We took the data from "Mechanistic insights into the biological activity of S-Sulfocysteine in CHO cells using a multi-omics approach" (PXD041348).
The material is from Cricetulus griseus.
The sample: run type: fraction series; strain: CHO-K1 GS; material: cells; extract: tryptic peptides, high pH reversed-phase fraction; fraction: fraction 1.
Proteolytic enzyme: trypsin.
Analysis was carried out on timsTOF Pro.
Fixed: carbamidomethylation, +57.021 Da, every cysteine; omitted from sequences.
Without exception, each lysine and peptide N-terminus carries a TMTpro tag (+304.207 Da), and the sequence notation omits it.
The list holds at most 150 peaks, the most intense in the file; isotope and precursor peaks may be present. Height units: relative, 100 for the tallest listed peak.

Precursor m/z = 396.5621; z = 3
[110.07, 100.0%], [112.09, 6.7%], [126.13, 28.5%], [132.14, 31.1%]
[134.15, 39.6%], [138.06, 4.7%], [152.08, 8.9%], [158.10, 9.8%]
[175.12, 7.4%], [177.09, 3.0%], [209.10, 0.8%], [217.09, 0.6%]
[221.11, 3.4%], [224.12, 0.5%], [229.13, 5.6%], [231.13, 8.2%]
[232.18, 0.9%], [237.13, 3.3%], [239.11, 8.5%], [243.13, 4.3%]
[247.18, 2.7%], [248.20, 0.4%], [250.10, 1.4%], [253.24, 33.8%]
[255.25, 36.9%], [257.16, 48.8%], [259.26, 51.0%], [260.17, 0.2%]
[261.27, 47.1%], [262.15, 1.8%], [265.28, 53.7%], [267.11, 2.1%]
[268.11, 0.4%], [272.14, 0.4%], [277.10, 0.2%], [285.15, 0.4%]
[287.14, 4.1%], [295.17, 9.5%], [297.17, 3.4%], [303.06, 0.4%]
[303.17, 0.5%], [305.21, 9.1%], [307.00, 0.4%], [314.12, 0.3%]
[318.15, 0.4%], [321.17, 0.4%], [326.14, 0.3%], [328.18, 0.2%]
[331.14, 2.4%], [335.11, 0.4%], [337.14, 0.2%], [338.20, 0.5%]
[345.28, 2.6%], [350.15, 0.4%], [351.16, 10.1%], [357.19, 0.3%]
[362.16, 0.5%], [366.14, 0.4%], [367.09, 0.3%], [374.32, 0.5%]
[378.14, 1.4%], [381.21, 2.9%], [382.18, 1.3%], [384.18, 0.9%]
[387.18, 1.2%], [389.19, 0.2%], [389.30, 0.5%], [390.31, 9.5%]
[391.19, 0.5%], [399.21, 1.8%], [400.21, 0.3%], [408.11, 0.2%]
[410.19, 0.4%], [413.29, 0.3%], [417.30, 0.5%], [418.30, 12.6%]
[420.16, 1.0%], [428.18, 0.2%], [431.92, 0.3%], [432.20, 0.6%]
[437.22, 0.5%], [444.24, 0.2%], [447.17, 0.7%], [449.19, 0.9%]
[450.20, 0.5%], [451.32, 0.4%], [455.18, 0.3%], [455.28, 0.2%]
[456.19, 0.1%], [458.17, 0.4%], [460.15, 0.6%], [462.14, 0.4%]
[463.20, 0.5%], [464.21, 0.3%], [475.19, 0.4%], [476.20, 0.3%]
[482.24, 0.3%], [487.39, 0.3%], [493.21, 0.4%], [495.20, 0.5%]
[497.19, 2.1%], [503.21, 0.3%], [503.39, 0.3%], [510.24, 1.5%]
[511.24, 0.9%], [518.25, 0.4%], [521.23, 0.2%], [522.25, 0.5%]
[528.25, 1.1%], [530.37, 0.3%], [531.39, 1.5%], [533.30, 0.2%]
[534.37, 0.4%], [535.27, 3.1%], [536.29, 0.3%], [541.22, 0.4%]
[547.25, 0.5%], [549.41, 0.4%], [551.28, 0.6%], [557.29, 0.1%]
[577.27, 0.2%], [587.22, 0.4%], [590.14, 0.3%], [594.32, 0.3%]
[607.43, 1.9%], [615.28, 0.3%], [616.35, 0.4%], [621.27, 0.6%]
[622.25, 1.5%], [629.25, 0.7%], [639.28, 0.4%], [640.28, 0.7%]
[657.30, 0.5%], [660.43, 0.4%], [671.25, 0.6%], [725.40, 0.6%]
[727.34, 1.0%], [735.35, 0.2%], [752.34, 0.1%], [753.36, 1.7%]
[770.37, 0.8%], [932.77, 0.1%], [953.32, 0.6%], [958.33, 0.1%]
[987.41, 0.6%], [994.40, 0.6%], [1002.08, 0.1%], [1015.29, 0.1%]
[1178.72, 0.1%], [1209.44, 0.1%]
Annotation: 175.12 (y1 +R), 262.15 (y2 +S), 399.21 (y3 +H), 528.25 (y4 +E), 657.30 (y5 +E), 770.37 (y6 +L), 418.30 (b1 +L), 531.39 (b2 +L), 660.43 (b3 +E), 158.10 (y1-NH3), 381.21 (y3-H2O), 382.18 (y3-NH3), 510.24 (y4-H2O), 639.28 (y5-H2O), 640.28 (y5-NH3), 753.36 (y6-NH3), 390.31 (a1), 503.39 (a2), 110.07 (immonium H), 112.09 (immonium R-NH3), 305.21 (tag ion), 126.13 (tag reporter), 132.14 (tag reporter), 134.15 (tag reporter), 400.21 (y3 isotope), 511.24 (y4-H2O isotope)
Proposed peptide: LLEEHSR (95%)
Formula: C45[13C]7H87N13[15N]2O16 | Theoretical neutral mass: 1186.6631 Da | Error: +1.2 ppm | Explained intensity: 40% | Precursor neutral mass: 1186.664 Da | Order taken from the database: none